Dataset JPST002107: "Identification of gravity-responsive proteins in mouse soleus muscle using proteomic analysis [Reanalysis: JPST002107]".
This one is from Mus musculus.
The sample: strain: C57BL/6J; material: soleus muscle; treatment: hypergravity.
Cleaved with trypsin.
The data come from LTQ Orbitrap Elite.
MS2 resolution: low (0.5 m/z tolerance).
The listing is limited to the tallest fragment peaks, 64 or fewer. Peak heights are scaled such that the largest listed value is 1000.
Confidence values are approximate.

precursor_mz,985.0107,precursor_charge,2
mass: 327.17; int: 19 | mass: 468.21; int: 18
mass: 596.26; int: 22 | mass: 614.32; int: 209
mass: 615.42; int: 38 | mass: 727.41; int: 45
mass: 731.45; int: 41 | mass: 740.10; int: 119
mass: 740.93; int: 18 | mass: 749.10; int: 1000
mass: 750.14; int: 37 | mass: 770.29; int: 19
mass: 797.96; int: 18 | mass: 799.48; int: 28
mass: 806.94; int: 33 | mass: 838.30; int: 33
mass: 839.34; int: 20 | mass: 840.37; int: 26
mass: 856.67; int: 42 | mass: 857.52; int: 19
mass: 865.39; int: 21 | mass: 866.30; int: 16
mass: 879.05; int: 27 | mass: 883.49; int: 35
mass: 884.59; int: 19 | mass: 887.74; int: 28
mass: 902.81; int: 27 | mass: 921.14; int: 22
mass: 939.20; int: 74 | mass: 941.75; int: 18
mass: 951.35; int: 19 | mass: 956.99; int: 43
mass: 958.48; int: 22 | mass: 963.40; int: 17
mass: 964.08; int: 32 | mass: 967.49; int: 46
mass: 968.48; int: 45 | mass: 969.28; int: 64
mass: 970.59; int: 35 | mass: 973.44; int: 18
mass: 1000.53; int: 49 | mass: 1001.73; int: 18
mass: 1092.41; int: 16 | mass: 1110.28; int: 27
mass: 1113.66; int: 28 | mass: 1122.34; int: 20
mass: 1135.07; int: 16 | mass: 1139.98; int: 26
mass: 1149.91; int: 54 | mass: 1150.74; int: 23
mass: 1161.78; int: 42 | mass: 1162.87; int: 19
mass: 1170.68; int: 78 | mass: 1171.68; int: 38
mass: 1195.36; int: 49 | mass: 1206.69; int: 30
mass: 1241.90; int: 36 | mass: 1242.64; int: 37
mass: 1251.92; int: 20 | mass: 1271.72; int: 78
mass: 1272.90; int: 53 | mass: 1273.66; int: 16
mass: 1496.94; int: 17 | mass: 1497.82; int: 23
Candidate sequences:
1) C[Pyro-carbamidomethyl]ITDPQTGLC[Carbamidomethyl]LLPLKEK (0.70)
Fragment annotation:
596.26 → y5-H2O
614.32 → y5
615.42 → y5 13C
727.41 → y6
740.10 → y13-H2O²⁺
749.10 → y13²⁺
838.30 → b8-H2O
840.37 → y7
951.35 → b9-H2O
969.28 → b9
1000.53 → y8
1113.66 → y9
1170.68 → y10
1171.68 → y10 13C
1242.64 → b11
1271.72 → y11
1272.90 → y11 13C